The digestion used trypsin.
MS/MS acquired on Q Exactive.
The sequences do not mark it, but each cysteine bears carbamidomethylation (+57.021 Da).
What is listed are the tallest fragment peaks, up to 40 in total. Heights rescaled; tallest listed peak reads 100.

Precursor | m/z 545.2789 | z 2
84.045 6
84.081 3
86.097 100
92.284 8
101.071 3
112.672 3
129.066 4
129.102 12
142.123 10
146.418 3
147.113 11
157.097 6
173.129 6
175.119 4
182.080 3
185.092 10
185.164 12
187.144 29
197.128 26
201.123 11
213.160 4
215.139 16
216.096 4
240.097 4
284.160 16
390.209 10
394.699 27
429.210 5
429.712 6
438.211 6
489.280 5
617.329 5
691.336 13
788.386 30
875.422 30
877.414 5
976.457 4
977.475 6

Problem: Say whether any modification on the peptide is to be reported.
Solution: Nope.

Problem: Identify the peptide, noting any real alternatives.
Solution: ITSPSDVTNR
Confidence: high, 99%

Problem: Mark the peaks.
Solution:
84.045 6 ?
84.081 3 ?
86.097 100 imm(L/I)
92.284 8 ?
101.071 3 ?
112.672 3 ?
129.066 4 ?
129.102 12 ?
142.123 10 ?
146.418 3 ?
147.113 11 ?
157.097 6 int. SP-CO
173.129 6 int. VT-CO
175.119 4 y1
182.080 3 ?
185.092 10 int. SP
185.164 12 ?
187.144 29 a2
197.128 26 b2-H2O
201.123 11 int. VT
213.160 4 ?
215.139 16 b2
216.096 4 int. TN
240.097 4 ?
284.160 16 b3-H2O
390.209 10 y3
394.699 27 y7^2
429.210 5 y8-H2O^2
429.712 6 y8-H2O^2 isotope
438.211 6 y8^2
489.280 5 y4
617.329 5 ?
691.336 13 y6
788.386 30 y7
875.422 30 y8
877.414 5 ?
976.457 4 y9
977.475 6 ?

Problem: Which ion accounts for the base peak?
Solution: Assignment for m/z 86.097: imm(L/I), i.e. the immonium ion of leucine or isoleucine.

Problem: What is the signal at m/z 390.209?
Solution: m/z 390.209 corresponds to y3, i.e. the last 3 residues (TNR), charge 1+.

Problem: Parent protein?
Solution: Pyruvate kinase (PYK1, B8BZT6, Thalassiosira pseudonana), residues 22 to 31.

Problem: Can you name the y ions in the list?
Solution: y1, y3, y4, y6, y7, y8 and y9.